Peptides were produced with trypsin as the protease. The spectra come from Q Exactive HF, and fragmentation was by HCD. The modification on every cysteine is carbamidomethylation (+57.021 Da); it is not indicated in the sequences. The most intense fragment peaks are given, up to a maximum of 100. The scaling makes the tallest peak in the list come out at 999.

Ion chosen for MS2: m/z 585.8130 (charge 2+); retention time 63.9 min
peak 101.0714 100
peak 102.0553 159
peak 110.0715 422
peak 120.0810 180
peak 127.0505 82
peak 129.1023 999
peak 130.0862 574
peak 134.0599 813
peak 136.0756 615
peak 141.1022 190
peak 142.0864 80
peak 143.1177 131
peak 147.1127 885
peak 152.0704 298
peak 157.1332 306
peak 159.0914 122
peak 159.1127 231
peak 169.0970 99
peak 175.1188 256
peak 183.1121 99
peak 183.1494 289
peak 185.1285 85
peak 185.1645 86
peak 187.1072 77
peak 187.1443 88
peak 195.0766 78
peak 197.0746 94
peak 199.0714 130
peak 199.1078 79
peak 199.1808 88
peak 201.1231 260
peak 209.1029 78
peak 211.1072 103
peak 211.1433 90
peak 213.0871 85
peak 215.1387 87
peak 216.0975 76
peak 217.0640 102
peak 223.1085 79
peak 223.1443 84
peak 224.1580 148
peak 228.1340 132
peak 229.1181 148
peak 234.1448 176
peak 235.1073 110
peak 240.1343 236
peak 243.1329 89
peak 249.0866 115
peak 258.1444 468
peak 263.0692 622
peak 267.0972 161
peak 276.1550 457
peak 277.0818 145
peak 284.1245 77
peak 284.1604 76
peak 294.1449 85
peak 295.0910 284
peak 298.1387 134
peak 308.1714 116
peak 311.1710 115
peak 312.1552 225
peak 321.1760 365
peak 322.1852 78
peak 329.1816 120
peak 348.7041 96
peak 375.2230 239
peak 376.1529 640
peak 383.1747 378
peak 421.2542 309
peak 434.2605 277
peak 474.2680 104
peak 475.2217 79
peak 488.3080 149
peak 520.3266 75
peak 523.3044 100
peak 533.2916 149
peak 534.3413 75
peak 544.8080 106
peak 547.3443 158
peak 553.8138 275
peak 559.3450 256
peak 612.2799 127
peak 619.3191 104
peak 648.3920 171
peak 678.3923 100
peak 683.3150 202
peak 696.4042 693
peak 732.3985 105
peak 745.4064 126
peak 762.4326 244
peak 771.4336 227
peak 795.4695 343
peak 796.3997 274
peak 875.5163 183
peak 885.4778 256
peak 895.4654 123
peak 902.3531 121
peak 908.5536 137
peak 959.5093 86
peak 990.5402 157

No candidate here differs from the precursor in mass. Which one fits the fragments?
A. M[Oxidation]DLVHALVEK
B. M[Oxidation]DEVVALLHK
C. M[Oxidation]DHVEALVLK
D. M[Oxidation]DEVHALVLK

Answer: A, M[Oxidation]DLVHALVEK. b and y ions matched: 16 for A, 3 for B, 3 for C and 3 for D.

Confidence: 99%
Peak assignments: 102.0553 = E immonium; 110.0715 = H immonium; 129.1023 = y1-18; 130.0862 = y1-17; 147.1127 = y1; 199.0714 = b2-64; 258.1444 = y2-18; 263.0692 = b2; 276.1550 = y2; 308.1714 = int VHA; 312.1552 = b3-64; 322.1852 = int HAL; 348.7041 = y6^2; 375.2230 = y3; 376.1529 = b3; 421.2542 = int LVHA; 475.2217 = b4; 488.3080 = y4; 553.8138 = precursor-64^2; 559.3450 = y5; 612.2799 = b5; 619.3191 = b6-64; 678.3923 = y6-18; 683.3150 = b6; 696.4042 = y6; 732.3985 = b7-64; 795.4695 = y7; 796.3997 = b7; 895.4654 = b8; 908.5536 = y8